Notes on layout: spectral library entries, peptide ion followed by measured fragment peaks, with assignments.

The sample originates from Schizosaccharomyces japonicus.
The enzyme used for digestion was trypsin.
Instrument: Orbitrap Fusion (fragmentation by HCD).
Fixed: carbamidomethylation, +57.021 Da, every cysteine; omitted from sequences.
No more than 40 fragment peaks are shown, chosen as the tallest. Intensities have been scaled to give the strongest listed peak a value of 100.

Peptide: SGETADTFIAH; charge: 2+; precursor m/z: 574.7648
(100.765 14)
(108.894 11)
(111.958 12)
(111.996 11)
(112.088 12)
(140.732 12)
(148.689 12)
(156.076 22) "y1"
(159.091 22)
(161.719 11)
(163.943 13)
(166.926 11)
(168.717 15)
(170.335 14)
(173.089 12)
(173.470 100)
(195.532 15)
(210.024 32)
(227.112 26) "y2"
(274.103 19) "b3"
(279.135 16)
(320.057 14)
(375.148 19) "b4"
(412.753 14)
(424.257 39)
(428.170 18) "b5-H2O"
(472.284 29)
(588.315 34) "y5"
(672.403 48)
(703.341 58) "y6"
(713.366 18)
(743.284 24)
(774.377 33) "y7"
(775.380 41)
(842.507 18)
(875.426 52) "y8"
(906.338 30)
(923.407 60)
(963.369 59)
(1001.356 22)
Conf.: confident, 99%

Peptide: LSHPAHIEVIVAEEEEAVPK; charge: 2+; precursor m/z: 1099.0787
(100.969 7)
(106.280 7)
(118.425 6)
(122.171 18)
(122.181 18)
(122.270 6)
(149.929 8)
(173.466 77)
(173.485 40)
(244.165 76) "y2"
(320.174 10) "b3-H2O"
(338.183 29) "b3"
(506.272 11) "b5"
(643.326 24) "b6"
(756.411 23) "b7"
(763.408 17) "b14++"
(763.901 24)
(827.920 19) "b15++"
(828.423 33) "b15++ isotope"
(878.451 12)
(878.938 17)
(885.449 11) "b8"
(892.447 51) "b16++"
(892.947 81) "b16++ isotope"
(914.464 14)
(919.456 13)
(927.968 51) "b17++"
(928.464 100) "b17++ isotope"
(930.485 36) "y17++"
(930.990 60) "y17++ isotope"
(977.495 41) "b18++"
(977.997 66) "b18++ isotope"
(984.521 13) "b9"
(999.020 15) "y18++"
(1000.013 23)
(1001.596 13)
(1090.562 26) "precursor-NH3++"
(1196.673 24) "b11"
Conf.: confident, 99%

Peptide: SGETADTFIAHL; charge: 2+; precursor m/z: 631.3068
(101.469 6)
(101.873 6)
(102.055 15) "imm(E)"
(112.645 7)
(123.203 7)
(128.161 7)
(142.955 6)
(145.061 27) "b2"
(145.097 8)
(147.904 8)
(164.752 8)
(173.475 100)
(173.584 8)
(183.342 10)
(187.071 9) "internal GE"
(192.934 8)
(209.102 10) "internal AH"
(211.707 8)
(214.430 10)
(216.229 10)
(269.161 46) "y2"
(274.104 32) "b3"
(340.197 42) "y3"
(357.141 22) "b4-H2O"
(375.151 14) "b4"
(397.704 11)
(428.181 15) "b5-H2O"
(453.284 24) "y4"
(574.797 10)
(600.348 31) "y5"
(622.306 13) "precursor-H2O++"
(701.397 48) "y6"
(780.256 10)
(798.415 15) "y7-H2O"
(816.424 100) "y7"
(887.463 77) "y8"
(988.510 87) "y9"
Conf.: confident, 99%

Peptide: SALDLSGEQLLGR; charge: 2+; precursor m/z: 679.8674
(131.081 3) "a2"
(141.102 5)
(159.077 8) "b2"
(173.470 30)
(173.488 3)
(201.124 3) "internal LS"
(229.118 5) "internal LD"
(232.140 8) "y2"
(272.174 4)
(300.168 6)
(341.185 3)
(345.225 7) "y3"
(369.177 8) "b4-H2O"
(387.188 21) "b4"
(415.199 7)
(417.158 5)
(429.278 2)
(441.619 3)
(456.208 4)
(458.307 5) "y4"
(472.279 5) "a5"
(482.262 2) "b5-H2O"
(497.169 3)
(500.270 6) "b5"
(573.241 4)
(586.365 7) "y5"
(702.278 5)
(715.404 7) "y6"
(772.430 48) "y7"
(831.326 7)
(841.447 2) "y8-H2O"
(842.450 3)
(859.462 100) "y8"
(868.857 5)
(944.419 8)
(972.545 32) "y9"
(1059.439 15)
(1087.570 45) "y10"
(1200.630 7)
(1201.650 3)
Conf.: confident, 99%